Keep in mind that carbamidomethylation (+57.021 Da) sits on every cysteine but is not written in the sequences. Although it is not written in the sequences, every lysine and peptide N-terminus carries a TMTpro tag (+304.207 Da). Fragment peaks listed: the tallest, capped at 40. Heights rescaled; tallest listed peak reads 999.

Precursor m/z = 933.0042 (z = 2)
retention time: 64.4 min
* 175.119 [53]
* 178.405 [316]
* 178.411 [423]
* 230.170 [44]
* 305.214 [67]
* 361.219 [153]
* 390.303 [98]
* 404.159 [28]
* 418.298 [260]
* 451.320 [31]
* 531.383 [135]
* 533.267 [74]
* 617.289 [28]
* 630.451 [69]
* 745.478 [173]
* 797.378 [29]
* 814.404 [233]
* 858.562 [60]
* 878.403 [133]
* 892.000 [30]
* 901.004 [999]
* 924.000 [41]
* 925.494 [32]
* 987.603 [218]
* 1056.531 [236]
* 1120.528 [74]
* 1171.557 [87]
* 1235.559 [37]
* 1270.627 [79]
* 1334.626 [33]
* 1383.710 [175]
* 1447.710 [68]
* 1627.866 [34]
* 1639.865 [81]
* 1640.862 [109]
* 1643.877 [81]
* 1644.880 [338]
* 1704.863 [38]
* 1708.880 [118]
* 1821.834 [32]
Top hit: ILVDLEPGTM(+15.99)DSVR (prob. 80%); else ILVDLEP(+15.99)GTMDSVR (prob. 20%)
Positional isomers that this scan does not fully resolve.
Peak annotations, taking the likeliest candidate: 901.004 = p-CH4SO++ | 418.298 = b1 | 1056.531 = y10-CH4SO | 814.404 = y8-CH4SO | 987.603 = b6 | 1383.710 = y13-CH4SO | 745.478 = b4 | 361.219 = y3 | 531.383 = b2 | 878.403 = y8 | 390.303 = a1 | 1171.557 = y11-CH4SO | 1270.627 = y12-CH4SO | 1120.528 = y10 | 630.451 = b3 | 1447.710 = y13 | 305.214 = tag ion | 858.562 = b5 | 175.119 = y1 | 924.000 = p-H2O++ | 1235.559 = y11 | 1334.626 = y12

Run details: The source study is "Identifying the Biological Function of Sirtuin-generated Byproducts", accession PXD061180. This sample is of Homo sapiens origin. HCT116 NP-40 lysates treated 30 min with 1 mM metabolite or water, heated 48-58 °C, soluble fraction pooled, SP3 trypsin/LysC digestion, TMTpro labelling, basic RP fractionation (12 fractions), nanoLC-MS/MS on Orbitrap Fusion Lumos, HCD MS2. Sample conditions: strain: HCT116; material: cell lysate; extract: soluble fraction after 48-58 °C heat gradient; multiplexed treatments: water control, O-acetyl-ADP-ribose, ADP-ribose, nicotinamide, NAD, AMP (1 mM each). Cleavage enzyme: trypsin. Instrument: Orbitrap Fusion Lumos (fragmentation by HCD).